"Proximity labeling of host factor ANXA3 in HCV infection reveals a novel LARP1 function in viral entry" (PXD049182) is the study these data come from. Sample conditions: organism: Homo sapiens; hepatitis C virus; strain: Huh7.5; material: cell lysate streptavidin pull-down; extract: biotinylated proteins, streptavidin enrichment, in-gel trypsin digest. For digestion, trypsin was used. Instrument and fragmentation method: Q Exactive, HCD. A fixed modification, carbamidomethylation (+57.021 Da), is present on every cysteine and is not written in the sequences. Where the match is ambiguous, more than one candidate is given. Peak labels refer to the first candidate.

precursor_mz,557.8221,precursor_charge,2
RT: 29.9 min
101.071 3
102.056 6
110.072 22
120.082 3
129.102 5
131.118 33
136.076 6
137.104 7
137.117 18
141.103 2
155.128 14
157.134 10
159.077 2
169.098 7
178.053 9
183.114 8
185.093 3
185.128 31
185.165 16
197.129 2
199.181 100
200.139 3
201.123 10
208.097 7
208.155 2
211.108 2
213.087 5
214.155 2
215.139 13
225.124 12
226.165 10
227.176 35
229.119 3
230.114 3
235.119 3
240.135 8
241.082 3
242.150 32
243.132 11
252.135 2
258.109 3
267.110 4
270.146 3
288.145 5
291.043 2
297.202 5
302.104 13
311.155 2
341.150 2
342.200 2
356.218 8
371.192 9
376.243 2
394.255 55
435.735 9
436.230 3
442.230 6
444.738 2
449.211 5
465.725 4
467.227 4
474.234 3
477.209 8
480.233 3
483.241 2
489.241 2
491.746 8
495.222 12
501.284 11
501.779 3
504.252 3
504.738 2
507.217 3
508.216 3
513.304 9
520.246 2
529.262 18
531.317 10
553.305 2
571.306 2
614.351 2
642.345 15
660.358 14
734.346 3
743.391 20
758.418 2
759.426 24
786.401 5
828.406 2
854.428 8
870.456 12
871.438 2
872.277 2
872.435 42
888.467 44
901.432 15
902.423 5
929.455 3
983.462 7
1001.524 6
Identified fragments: {"199.181": "a2", "394.255": "y4", "888.467": "y8", "227.176": "b2", "759.426": "y7", "110.072": "H immonium", "137.117": "y1-H2O", "642.345": "y6-H2O", "660.358": "y6", "155.128": "y1", "215.139": "LE-CO internal", "870.456": "y8-H2O", "495.222": "EVEH internal", "225.124": "LE-H2O internal", "243.132": "LE internal", "501.284": "y9(2+)", "226.165": "y2", "531.317": "y5", "201.123": "EV-CO internal", "435.735": "y8-H2O(2+)", "240.135": "PAA internal", "356.218": "b3", "169.098": "PA internal", "102.056": "E immonium", "297.202": "y3", "267.110": "EH internal", "235.119": "HP internal", "229.119": "EV internal", "444.738": "y8(2+)", "871.438": "y8-NH3", "342.200": "LEV internal", "208.155": "y2-H2O", "211.108": "EV-H2O internal", "376.243": "y4-H2O", "141.103": "PA-CO internal"}
Rank 1: LLEVEHPAAK(+8) 0.99
Mods: a heavy SILAC label on K10
Theoretical neutral mass: 1113.6274 Da
Precursor error: +2.1 ppm
Bonds covered: 9 of 9